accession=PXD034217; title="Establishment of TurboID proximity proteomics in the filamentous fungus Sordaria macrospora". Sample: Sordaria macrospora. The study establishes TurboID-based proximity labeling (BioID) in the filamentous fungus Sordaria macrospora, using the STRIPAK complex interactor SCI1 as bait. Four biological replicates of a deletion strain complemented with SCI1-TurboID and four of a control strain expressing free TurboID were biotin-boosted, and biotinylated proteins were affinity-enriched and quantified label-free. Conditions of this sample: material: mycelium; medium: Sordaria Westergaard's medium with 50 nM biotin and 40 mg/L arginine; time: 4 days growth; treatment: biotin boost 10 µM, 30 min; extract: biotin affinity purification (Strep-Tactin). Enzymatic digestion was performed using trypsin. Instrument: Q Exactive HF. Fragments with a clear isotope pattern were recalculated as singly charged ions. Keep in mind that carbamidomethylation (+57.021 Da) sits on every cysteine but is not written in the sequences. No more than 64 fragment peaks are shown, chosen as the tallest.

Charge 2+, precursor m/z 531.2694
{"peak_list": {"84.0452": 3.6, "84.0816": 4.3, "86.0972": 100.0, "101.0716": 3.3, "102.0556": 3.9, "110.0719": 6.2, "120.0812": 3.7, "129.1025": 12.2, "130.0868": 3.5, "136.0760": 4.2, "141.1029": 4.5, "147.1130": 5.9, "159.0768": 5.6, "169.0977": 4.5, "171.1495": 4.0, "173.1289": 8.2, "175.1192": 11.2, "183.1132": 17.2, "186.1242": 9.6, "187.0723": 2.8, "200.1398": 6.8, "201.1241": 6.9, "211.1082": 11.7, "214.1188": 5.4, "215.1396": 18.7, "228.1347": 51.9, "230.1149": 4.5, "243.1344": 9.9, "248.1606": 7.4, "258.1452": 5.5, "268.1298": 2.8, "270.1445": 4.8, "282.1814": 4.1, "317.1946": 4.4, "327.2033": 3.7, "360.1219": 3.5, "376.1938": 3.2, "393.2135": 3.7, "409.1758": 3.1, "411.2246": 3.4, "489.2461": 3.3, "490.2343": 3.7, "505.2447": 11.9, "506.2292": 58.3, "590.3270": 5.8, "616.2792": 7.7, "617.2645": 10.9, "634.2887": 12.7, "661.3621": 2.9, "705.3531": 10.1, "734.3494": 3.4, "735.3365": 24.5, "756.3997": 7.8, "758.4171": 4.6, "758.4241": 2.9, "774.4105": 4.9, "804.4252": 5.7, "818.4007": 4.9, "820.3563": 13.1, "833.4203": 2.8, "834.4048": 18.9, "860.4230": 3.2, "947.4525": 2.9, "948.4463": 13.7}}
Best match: INVTQ[+0.9840]PCTK
Match probability: 0.40
Other contenders: n/a
Measured neutral mass: 1060.524 Da
Fragment matches:
* 84.0816 = immonium K-NH3
* 86.0972 = immonium L/I
* 129.1025 = y1-H2O
* 130.0868 = y1-NH3
* 147.1130 = y1
* 173.1289 = VT-CO internal
* 183.1132 = VT-H2O internal
* 186.1242 = NV-CO internal
* 200.1398 = a2
* 201.1241 = VT internal
* 211.1082 = b2-NH3
* 214.1188 = NV internal
* 228.1347 = b2
* 248.1606 = y2
* 327.2033 = b3
* 411.2246 = b4-NH3
* 505.2447 = y4
* 616.2792 = y5-H2O
* 617.2645 = y5-NH3
* 634.2887 = y5
* 735.3365 = y6
* 834.4048 = y7
* 948.4463 = y8